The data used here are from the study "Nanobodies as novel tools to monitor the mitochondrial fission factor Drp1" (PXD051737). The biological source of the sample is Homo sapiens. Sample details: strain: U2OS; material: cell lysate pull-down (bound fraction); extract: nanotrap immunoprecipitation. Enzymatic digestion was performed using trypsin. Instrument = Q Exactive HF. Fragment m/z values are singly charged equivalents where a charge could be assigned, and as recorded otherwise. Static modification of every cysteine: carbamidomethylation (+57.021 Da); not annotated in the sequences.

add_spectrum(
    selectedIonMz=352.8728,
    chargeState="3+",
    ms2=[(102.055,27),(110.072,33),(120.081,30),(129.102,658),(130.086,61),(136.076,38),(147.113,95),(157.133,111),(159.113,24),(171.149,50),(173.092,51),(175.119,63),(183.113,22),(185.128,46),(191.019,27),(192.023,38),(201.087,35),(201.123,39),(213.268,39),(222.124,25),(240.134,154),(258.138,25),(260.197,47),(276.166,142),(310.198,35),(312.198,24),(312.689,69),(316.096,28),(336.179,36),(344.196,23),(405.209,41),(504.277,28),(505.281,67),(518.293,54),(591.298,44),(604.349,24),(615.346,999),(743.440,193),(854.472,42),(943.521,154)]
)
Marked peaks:
| m/z | ion |
|---|---|
| 102.055 | immonium E |
| 157.133 | a2 |
| 173.092 | int. AE-CO |
| 175.119 | y1 |
| 185.128 | b2 |
| 201.087 | int. AE |
| 276.166 | y2 |
| 405.209 | y3 |
| 518.293 | y4 |
| 615.346 | y5 |
| 743.440 | y6 |
| 854.472 | y7-H2O |
| 943.521 | y8 |
Candidate peptides: {"LAEKPLETR": "confident, 99%"}
Precursor error: -0.9 ppm
Explained intensity: 52%
Bond coverage: 8 of 8
Source protein: AMP deaminase 2 (AMPD2, Q01433)
Observed mass: 1055.597 Da
Cleavage: one end was not made by the enzyme